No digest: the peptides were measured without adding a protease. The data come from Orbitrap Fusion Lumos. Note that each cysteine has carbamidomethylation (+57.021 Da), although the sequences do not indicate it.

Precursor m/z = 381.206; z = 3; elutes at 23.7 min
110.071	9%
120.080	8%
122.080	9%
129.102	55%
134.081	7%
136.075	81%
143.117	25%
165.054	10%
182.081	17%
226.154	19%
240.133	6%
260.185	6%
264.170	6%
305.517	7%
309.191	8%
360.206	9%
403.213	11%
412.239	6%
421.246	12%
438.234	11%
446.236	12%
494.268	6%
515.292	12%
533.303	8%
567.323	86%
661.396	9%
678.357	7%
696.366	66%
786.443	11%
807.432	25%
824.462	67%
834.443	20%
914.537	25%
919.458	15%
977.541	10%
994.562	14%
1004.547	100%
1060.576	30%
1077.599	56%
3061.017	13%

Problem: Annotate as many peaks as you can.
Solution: y1 = 182.081 | y4 = 567.323 | y5 = 696.366 | y6 = 824.462 | y8 = 994.562 | y5-18 = 678.357 | y6-17 = 807.432 | y8-17 = 977.541 | internal KETR = 515.292 | imm. Y = 136.075

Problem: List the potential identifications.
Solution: M(+15.99)GIKETRKY
Est. probability: 0.99

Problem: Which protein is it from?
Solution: Large ribosomal subunit protein uL24m (MRPL24, Q96A35, Homo sapiens), residues 202 to 210.

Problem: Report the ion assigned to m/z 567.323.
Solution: The peak at m/z 567.323 is y4: the last 4 residues (TRKY), charge 1+.